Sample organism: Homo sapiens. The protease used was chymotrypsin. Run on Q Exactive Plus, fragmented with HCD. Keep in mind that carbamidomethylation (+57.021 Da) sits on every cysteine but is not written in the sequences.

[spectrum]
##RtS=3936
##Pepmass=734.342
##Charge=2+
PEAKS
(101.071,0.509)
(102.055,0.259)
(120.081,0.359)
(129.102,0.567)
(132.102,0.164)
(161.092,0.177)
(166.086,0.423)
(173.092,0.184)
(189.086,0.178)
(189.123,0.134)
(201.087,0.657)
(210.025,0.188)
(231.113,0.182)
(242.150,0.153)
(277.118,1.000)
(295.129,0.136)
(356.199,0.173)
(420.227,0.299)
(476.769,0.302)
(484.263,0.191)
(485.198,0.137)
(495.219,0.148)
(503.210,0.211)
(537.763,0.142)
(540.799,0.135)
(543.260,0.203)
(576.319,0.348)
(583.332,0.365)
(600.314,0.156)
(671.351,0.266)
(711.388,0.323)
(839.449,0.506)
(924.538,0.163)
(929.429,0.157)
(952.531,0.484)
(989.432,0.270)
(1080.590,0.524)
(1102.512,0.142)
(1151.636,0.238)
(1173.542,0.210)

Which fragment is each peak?
- 166.086: y1 +F
- 295.129: y2 +E
- 189.086: b2 +TS
- 503.210: b5 +QDA
- 989.432: b9
- 495.219: b9²⁺
- 1102.512: b10 +L
- 1173.542: b11 +A
- 277.118: y2-H2O
- 485.198: b5-H2O
- 161.092: a2
- 543.260: PTCLA internal
- 101.071: Q immonium
- 102.055: E immonium
- 120.081: F immonium

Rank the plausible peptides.
* TSQDAKPTCLAEF 99%

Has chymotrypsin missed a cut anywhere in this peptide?
The number of missed sites is 1: after L10.